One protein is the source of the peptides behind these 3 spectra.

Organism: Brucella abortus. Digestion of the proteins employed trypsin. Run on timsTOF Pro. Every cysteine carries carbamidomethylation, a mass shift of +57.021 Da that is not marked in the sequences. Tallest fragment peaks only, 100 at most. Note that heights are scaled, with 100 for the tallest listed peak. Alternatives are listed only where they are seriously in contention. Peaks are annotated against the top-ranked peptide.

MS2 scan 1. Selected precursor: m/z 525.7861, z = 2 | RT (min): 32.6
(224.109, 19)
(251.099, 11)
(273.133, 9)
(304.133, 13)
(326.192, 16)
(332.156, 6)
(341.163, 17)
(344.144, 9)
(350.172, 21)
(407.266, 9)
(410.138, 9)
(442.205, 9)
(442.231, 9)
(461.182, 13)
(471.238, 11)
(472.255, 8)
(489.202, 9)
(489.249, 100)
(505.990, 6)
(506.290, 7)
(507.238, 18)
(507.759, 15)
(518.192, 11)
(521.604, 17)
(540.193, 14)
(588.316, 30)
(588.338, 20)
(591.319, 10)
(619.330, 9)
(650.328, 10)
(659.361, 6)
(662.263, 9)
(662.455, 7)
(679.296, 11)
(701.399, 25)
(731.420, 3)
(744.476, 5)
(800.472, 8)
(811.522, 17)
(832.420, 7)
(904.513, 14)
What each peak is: y4 = 489.249; y5 +V = 588.316; y6 +L = 701.399; y7 +V = 800.472; b2 +YS = 251.099; b3 +V = 350.172; y4-H2O = 471.238; b3-H2O = 332.156
Likeliest peptide: YSVLVPNMK, probability 99%

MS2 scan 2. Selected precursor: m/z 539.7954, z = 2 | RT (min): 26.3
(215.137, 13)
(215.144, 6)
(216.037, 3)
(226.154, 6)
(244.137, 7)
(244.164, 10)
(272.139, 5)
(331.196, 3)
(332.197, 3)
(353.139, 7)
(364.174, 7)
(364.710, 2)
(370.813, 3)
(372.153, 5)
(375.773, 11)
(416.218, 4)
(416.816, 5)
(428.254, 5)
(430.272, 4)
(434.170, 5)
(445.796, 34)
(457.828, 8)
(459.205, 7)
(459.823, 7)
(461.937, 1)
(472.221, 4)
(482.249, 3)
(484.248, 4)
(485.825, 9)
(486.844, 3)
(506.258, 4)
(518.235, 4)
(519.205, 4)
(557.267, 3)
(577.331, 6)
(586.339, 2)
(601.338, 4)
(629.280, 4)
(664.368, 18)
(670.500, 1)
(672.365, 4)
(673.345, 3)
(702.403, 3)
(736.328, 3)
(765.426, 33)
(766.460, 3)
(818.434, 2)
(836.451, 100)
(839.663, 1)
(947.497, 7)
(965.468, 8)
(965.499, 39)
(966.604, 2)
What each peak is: y2 +PK = 244.164; y3 +S = 331.196; y4 +V = 430.272; y5 +F = 577.331; y6 +S = 664.368; y7 +T = 765.426; y8 +A = 836.451; y9 +E = 965.499; y2-H2O = 226.154; y8-H2O = 818.434; y9-H2O = 947.497; b5-H2O = 484.248; a2 = 215.137
Likeliest peptide: IEATSFVSPK, probability 99%

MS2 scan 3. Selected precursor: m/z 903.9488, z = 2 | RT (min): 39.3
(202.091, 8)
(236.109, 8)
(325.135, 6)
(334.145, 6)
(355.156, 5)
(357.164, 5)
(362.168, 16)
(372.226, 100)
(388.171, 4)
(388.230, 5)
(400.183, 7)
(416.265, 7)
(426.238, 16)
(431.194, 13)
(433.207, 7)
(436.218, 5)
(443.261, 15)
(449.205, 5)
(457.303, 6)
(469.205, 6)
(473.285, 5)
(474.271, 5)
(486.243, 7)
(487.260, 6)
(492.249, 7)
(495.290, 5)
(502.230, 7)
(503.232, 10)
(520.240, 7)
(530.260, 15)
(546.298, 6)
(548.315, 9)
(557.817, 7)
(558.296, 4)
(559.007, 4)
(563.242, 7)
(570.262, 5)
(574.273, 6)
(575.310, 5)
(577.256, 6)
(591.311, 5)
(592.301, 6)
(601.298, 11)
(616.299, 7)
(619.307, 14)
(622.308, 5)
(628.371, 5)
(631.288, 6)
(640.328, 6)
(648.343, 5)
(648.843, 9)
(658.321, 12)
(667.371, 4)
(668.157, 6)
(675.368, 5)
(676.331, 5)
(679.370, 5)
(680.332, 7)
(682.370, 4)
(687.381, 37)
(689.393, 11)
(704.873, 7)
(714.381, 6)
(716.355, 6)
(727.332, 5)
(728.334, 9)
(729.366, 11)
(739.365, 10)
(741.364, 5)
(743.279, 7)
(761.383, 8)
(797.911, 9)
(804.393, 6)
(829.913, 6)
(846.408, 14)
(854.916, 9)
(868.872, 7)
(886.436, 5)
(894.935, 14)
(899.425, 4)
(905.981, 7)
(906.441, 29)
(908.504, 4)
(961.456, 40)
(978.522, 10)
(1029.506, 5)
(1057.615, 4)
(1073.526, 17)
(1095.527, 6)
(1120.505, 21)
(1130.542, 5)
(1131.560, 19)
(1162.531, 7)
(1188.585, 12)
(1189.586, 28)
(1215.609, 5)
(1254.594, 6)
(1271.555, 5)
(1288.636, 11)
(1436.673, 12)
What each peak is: y4 = 372.226; y5 +A = 443.261; y7 +PF = 687.381; y10 +GGC = 961.456; y12 +GL = 1131.560; y13 +G = 1188.585; b3 +VFD = 362.168; b4 +A = 433.207; b5 +S = 520.240; b6 +V = 619.307; b7 +G = 676.331; b12 = 1120.505; y5-NH3 = 426.238; b5-H2O = 502.230; b6-H2O = 601.298; b7-H2O = 658.321; a6 = 591.311; prec-H2O(2+) = 894.935
Likeliest peptide: VFDASVGGLGGCPFAPGAK, probability 99%

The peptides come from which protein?
3-hydroxy 3-methylglutarate-CoA lyase (mvaB, Q57FZ5).

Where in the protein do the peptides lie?
IEATSFVSPK (43-52), YSVLVPNMK (75-83), VFDASVGGLGGCPFAPGAK (227-245).

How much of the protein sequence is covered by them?
38 of 287 amino acid residues (13%).